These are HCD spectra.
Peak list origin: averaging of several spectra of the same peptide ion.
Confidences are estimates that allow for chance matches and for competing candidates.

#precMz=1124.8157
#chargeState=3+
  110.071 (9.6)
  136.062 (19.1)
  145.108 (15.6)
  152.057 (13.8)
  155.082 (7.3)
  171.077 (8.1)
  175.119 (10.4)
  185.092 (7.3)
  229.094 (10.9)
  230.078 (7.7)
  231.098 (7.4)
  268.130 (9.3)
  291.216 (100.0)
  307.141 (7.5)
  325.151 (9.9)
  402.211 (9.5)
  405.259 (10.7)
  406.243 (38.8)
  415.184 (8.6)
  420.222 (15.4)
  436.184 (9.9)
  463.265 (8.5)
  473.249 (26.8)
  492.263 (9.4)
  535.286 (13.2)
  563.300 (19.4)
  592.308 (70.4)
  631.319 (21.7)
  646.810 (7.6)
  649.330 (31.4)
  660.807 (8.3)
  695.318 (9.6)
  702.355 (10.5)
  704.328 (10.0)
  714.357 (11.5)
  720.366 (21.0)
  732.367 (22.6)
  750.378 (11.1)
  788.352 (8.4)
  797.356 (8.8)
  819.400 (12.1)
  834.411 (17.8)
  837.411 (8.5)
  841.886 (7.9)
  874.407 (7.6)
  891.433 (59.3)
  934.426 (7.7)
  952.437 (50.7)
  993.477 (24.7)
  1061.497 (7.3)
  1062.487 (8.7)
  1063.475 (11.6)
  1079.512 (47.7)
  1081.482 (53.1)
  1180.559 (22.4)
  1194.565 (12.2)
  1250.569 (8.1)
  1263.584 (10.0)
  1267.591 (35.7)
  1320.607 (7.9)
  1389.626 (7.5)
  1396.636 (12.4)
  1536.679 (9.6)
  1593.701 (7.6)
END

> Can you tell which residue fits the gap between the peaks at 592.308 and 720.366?
Gap 128.058: glutamine (Q), residue mass 128.059.

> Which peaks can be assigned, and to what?
- 291.216: y1
- 406.243: y2
- 535.286: y3
- 592.308: y4
- 720.366: y5
- 834.411: y6
- 891.433: y7
- 1079.512: y9
- 1180.559: y10
- 1267.591: y11
- 1396.636: y12
- 934.426: y17^2+
- 420.222: b3
- 649.330: b6
- 750.378: b7
- 837.411: b8
- 952.437: b9
- 1081.482: b10
- 1194.565: b11
- 702.355: y5-H2O
- 874.407: y7-NH3
- 1061.497: y9-H2O
- 1062.487: y9-NH3
- 1250.569: y11-NH3
- 402.211: b3-H2O
- 473.249: b4-H2O
- 631.319: b6-H2O
- 732.367: b7-H2O
- 819.400: b8-H2O
- 1063.475: b10-H2O
- 1263.584: b12-H3PO4
- 1320.607: b13-H3PO4
- 1536.679: b15-H3PO4
- 1593.701: b16-H3PO4
- 155.082: int GP
- 185.092: int PS
- 231.098: int TE
- 415.184: int PSTE
- 145.108: cleaved tag

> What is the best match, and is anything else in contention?
1. (itraq4)-STSAASTSDEIS(ph)GSEGPSTESTSTGNQGEDK(itraq4) [probable]
2. (itraq4)-STSAASTSDEISGS(ph)EGPSTESTSTGNQGEDK(itraq4) [outside chance]

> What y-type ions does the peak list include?
y1, y2, y3, y4, y5, y6, y7, y9, y10, y11, y12 and y17.